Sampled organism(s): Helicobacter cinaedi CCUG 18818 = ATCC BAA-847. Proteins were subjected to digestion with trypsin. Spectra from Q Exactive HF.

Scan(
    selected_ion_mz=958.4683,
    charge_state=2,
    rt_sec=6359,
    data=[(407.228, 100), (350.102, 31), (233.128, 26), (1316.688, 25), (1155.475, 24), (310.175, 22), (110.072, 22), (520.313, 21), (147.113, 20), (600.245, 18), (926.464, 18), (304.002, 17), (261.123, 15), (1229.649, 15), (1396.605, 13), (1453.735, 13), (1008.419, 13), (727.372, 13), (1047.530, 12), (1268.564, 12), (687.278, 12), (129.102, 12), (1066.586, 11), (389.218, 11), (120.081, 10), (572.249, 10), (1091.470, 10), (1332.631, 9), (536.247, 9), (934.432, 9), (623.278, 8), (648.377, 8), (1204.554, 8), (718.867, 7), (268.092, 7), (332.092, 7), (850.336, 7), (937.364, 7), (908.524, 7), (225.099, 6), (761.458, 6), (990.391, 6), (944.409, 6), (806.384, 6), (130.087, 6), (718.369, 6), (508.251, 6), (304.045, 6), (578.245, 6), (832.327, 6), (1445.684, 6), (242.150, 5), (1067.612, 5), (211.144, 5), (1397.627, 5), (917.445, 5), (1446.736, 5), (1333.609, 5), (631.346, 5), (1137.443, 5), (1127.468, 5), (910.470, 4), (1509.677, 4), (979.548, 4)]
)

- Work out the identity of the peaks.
  y1 147.11, y2 310.18, y3 407.23, y4 520.31, y5 648.38, y6 761.46, y7 908.52, y8 979.55, y9 1066.59, y10 1229.65, y11 1316.69, y12 1453.74, y12^2 727.37, b3 350.10, b5 600.25, b6 687.28, b7 850.34, b8 937.36, b9 1008.42, b10 1155.48, b10^2 578.25, b11 1268.56, b12 1396.61, b13 1509.68, y1-H2O 129.10, y1-NH3 130.09, y3-H2O 389.22, y5-NH3 631.35, y12-H2O^2 718.37, y12-NH3^2 718.87, b3-H2O 332.09, b5-CH4SO 536.25, b6-CH4SO 623.28, b7-H2O 832.33, b9-CH4SO 944.41, b9-H2O 990.39, b11-CH4SO 1204.55, a5 572.25, parent-CH4SO^2 926.46, int. LP 211.14, int. HS 225.10, int. PY-CO 233.13, int. IQ 242.15, int. PY 261.12, imm(H) 110.07, imm(F) 120.08

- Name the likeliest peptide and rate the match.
  DSM(+15.99)IHSYSAFIQLPYK (confidence 99%)

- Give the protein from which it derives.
  Outer membrane protein (HCBAA847_1133, A0AAI8QH29), residues 323 to 338.